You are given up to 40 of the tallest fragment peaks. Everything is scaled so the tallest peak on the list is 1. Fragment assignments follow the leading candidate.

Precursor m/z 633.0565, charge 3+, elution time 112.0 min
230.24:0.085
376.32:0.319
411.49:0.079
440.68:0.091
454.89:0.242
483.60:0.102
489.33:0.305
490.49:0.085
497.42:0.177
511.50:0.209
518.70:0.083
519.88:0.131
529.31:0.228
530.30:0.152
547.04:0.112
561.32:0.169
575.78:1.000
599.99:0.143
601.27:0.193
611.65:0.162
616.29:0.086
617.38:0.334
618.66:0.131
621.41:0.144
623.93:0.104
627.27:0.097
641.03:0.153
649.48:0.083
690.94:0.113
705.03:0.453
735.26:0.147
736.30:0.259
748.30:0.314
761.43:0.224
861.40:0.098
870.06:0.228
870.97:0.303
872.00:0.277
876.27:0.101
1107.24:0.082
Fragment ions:
| m/z | ion |
|---|---|
| 376.32 | y1 |
| 489.33 | y2 |
| 617.38 | y3 |
| 748.30 | y4 |
| 411.49 | b3 2+ |
| 454.89 | b4 2+ |
| 511.50 | b5 2+ |
| 575.78 | b6 2+ |
| 641.03 | b7 2+ |
| 705.03 | b8 2+ |
| 761.43 | b9 2+ |
| 627.27 | prec-H2O 3+ |
| 490.49 | y2 iso1 |
Sequence: [+229.1629]-K[+229.1629]FSSIQMQLK[+229.1629]
Conf.: 99%
Elemental formula: C78[13C]12H152N17[15N]3O21S; Calculated mass: 1896.1475 Da; Precursor mass error: +0.1 ppm; Cleavages seen: 7 of 9; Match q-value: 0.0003

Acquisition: Material from Homo sapiens was analysed. Sample details: run type: fraction series; material: hiPSC-derived pancreatic endocrine cells and adult pancreatic islets (mixed in TMT pool); extract: basic pH reversed-phase peptide fraction. Protease for the digest: trypsin. Run on Orbitrap Fusion, fragmented with CID. Expect fragment mass errors of up to 0.5 m/z.